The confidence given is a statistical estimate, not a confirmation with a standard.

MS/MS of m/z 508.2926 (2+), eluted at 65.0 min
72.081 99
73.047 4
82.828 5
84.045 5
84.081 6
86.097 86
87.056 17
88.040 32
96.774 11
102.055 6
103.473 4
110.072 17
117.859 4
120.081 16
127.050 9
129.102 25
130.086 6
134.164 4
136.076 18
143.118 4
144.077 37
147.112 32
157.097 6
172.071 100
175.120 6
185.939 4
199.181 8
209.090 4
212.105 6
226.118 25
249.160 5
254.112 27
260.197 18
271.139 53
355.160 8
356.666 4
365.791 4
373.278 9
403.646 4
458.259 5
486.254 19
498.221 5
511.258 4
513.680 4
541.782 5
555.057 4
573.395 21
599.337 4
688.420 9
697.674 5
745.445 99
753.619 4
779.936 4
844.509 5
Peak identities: 147.112 is y1; 260.197 is y2; 573.395 is y5; 745.445 is y7; 157.097 is b2; 271.139 is b3; 130.086 is y1-NH3; 254.112 is b3-NH3; 129.102 is a2; 144.077 is internal-GN-CO; 172.071 is internal-GN; 72.081 is V immonium; 84.081 is K-NH3 immonium; 86.097 is L/I immonium; 87.056 is N immonium; 88.040 is D immonium
Likeliest peptide: VGNDGVITIK
Estimated probability: 95%
Other contenders: none in contention
Modifications: none
Calculated monoisotopic mass: 1014.5710 Da
Error: -0.3 ppm
Bonds covered: 5 of 9
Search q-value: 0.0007
From protein: GroEL (groEL, R9S6F2)
Position in protein: 137-146
Precursor neutral mass: 1014.571 Da
Order taken from the database: V1-G2, D4-G5, V6-T8

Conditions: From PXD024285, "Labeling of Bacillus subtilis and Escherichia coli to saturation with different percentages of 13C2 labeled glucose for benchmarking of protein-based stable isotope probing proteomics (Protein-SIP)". Organisms in this study: Escherichia coli and Bacillus subtilis subsp. subtilis 6051-HGW. Experimental condition: strain: ATCC 6051; material: cells; medium: Bacillus minimal medium with glucose; treatment: glucose-2-13C labeling; dose: 0% 13C2 glucose (natural abundance). The protease used was trypsin. Instrument: Q Exactive Plus; fragmentation: HCD.